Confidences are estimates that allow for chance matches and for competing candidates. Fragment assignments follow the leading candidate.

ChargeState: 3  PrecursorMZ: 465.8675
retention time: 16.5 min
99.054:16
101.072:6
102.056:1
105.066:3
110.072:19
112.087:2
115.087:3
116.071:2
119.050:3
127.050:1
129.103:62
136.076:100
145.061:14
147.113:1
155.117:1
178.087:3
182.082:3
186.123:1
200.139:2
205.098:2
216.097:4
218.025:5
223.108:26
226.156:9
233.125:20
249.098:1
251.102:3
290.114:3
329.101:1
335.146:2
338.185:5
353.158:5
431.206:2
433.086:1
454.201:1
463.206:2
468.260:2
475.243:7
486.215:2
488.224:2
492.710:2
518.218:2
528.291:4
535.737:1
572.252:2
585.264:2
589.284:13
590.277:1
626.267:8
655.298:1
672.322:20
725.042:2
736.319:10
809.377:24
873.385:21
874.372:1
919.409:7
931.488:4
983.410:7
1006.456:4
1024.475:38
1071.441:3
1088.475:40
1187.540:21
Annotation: 182.082 = y1 +Y, 338.185 = y2 +R, 475.243 = y3 +H, 589.284 = y4 +N, 736.319 = y5 +M[Oxidation], 873.385 = y6 +H, 1088.475 = y8 +SQ, 626.267 = y9++ +Y, 145.061 = b2 +GS, 572.252 = y4-NH3, 672.322 = y5-CH4SO, 492.710 = y7-NH3++, 1024.475 = y8-CH4SO, 1071.441 = y8-NH3, 535.737 = y8-H2O++, 1187.540 = y9-CH4SO, 127.050 = b2-H2O, 290.114 = b3-H2O, 216.097 = internal SQ, 223.108 = internal SY-CO, 251.102 = internal SY, 335.146 = internal SQH-H2O, 353.158 = internal SQH, 101.072 = imm(Q), 110.072 = imm(H), 112.087 = imm(R-NH3), 136.076 = imm(Y)
Leading candidate: GSYSQHM[Oxidation]NHRY
Confidence: almost certain, 99%
Mods: oxidation on M7
Chemical formula: C58H82N20O19S
Theoretical neutral mass: 1394.5786 Da
Mass error: +1.5 ppm
Intensity explained: 64%
Backbone bonds with an ion: 8 of 10
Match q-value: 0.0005
Measured neutral mass: 1394.581 Da
Stretches of unproven order: G1-S2, S4-Q5

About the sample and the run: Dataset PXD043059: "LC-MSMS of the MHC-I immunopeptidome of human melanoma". Organism: Homo sapiens. Experimental condition: extract: MHC class I immunoprecipitated peptides. Note that the peptides were measured with no protease digestion. Data were collected on orbitrap.